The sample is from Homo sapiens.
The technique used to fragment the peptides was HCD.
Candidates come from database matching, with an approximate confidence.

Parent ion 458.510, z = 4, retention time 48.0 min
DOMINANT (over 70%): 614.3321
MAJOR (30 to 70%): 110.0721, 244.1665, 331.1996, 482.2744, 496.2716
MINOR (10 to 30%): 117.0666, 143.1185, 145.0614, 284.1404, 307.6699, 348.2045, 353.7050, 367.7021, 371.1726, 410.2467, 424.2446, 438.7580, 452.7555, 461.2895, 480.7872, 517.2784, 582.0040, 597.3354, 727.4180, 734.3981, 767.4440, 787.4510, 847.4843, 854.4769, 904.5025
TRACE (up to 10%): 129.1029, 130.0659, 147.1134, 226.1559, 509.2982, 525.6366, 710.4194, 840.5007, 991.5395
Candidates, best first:
1. SGITERPLHILPWSPK (0.90)
Modifications: none; Calculated mass: 1830.0152 Da; Bonds covered: 11 of 15; Protein match: Pancreatic triacylglycerol lipase (PNLIP, P16233); Measured neutral mass: 1830.011 Da; Residues whose order the peaks leave open: T4-L8
Explained peaks:
147.1134	y(1) +K
244.1665	y(2) +P
331.1996	y(3) +S
517.2784	y(4) +W
614.3321	y(5) +P
307.6699	y(5)^2+
727.4180	y(6) +L
840.5007	y(7) +I
787.4510	y(13)^2+
582.0040	y(15)^3+ +GI
145.0614	b(2) +SG
854.4769	b(8)
991.5395	b(9) +H
496.2716	b(9)^2+
129.1029	y(1)-H2O
226.1559	y(2)-H2O
117.0666	a(2)
284.1404	internal-PW
348.2045	internal-PLH
371.1726	internal-PWS
461.2895	internal-PLHI
110.0721	immonium H